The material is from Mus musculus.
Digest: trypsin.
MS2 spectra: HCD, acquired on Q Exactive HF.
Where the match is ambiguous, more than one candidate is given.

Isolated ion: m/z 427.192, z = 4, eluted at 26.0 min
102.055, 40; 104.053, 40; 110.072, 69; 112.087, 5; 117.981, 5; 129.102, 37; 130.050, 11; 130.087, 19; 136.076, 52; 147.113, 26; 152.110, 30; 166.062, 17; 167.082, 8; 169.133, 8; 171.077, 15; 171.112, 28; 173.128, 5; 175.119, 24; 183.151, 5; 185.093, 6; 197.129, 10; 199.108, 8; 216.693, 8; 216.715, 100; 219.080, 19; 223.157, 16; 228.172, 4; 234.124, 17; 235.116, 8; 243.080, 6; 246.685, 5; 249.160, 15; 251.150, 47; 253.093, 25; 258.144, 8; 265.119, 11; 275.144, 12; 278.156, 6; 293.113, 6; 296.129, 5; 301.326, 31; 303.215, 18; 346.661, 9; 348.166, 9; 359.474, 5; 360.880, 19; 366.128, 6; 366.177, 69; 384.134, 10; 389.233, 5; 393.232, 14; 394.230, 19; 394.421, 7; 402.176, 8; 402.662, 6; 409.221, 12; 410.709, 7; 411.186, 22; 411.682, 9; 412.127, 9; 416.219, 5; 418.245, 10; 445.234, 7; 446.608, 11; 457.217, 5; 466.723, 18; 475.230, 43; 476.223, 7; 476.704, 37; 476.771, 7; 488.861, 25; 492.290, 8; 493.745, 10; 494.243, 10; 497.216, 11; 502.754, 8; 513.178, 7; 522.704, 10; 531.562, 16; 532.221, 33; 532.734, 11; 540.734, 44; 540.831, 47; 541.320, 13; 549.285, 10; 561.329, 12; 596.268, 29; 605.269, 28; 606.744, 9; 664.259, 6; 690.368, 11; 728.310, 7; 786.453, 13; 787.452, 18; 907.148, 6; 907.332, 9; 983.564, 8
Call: LHDMEMERDMDRK
Probability: 0.99
Mods: none
Elemental formula: C67H112N22O24S3
Calculated monoisotopic mass: 1704.7382 Da
Intensity explained: 40%
Cleavages seen: 10 of 12
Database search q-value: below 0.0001
Source protein: Girdin (Ccdc88a, Q5SNZ0)
Location: 391-403
Organism: Mus musculus
Assigned peaks: 102.06 -> E immonium | 104.05 -> M immonium | 110.07 -> H immonium | 112.09 -> R-NH3 immonium | 129.10 -> y1-H2O | 130.09 -> y1-NH3 | 147.11 -> y1 | 152.11 -> y2 2+ | 223.16 -> a2 | 251.15 -> b2 | 275.14 -> y4 2+ | 303.22 -> y2 | 348.17 -> b3-H2O | 366.18 -> b3 | 384.13 -> internal HDM | 410.71 -> y6 2+ | 418.25 -> y3 | 466.72 -> y7-NH3 2+ | 475.23 -> y7 2+ | 497.22 -> b4 | 513.18 -> internal HDME | 531.56 -> y12 3+ | 532.22 -> internal MERD | 549.29 -> y4 | 596.27 -> y9-H2O 2+ | 605.27 -> y9 2+ | 728.31 -> y11 2+